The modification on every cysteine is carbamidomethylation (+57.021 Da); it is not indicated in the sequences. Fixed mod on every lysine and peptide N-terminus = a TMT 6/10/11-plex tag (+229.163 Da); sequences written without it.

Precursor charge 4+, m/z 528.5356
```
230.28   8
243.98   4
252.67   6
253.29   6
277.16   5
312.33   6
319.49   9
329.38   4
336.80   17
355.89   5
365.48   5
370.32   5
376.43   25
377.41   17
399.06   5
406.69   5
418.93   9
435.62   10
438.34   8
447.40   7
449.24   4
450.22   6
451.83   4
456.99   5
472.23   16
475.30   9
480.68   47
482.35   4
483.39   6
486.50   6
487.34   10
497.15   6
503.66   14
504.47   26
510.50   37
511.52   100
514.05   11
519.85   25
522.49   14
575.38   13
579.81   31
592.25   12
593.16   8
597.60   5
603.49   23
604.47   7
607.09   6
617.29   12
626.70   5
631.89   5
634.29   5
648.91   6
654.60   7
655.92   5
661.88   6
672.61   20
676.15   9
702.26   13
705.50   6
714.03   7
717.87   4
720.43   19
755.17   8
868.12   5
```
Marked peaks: 336.80 (y4 2+); 376.43 (y1); 486.50 (y2-H2O); 504.47 (y2); 575.38 (y3 or a3); 603.49 (b3); 604.47 (b3 isotope); 672.61 (y4); 705.50 (y10 2+); 720.43 (b10 2+); 755.17 (y11 2+); 868.12 (y13 2+)
Assignment: FPEVIINFPDPAQK plus a calcium ion in place of two protons (+37.947 Da), site not determined
Certainty: strong
Taxon: Mus musculus | Measured neutral mass: 2110.113 Da

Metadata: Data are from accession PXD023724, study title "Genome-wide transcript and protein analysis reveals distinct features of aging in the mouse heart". This one is from Mus musculus. Conditions of this sample: strain: Diversity Outbred; material: heart; mixed in run: 10 mice of ages 6, 12 and 18 months, both sexes. Digestion: trypsin. Instrument: Orbitrap Fusion; fragmentation: CID. Fragment tolerance: 0.5 m/z.